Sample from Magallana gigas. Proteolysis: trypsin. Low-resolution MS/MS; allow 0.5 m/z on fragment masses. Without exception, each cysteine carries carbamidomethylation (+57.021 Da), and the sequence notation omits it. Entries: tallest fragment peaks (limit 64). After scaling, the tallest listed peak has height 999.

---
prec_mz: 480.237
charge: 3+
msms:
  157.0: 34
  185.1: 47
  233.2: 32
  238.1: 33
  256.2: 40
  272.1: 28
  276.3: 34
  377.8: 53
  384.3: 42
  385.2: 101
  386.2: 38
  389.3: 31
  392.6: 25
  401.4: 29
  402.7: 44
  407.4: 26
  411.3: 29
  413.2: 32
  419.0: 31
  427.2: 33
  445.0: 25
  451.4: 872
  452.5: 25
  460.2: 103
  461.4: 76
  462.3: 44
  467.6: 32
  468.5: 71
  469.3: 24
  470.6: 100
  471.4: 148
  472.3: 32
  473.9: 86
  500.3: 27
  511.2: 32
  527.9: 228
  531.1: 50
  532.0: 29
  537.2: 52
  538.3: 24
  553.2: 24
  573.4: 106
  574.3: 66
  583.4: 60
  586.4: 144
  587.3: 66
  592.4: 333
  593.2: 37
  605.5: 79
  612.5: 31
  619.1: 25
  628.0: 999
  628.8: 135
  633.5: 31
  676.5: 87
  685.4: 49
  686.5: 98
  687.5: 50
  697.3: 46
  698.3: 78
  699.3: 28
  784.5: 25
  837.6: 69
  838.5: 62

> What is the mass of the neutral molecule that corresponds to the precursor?
Multiplying (m/z − 1.00728) by 3 gives a neutral mass of 1437.689 Da.

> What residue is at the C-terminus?
Arginine, i.e. R.

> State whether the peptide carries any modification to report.
No, nothing to report.

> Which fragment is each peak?
b2: 185.1
b3: 256.2
b4: 385.2
b4 M+1: 386.2
y11+++: 451.4
y3-H2O: 471.4
y8++: 527.9
y4-H2O: 586.4
y9++: 592.4
y10++: 628.0
y11++: 676.5

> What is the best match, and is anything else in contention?
SPAESSIYDKWR
Estimated probability: 0.99

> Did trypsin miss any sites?
No cut occurred after K10, so the count is 1.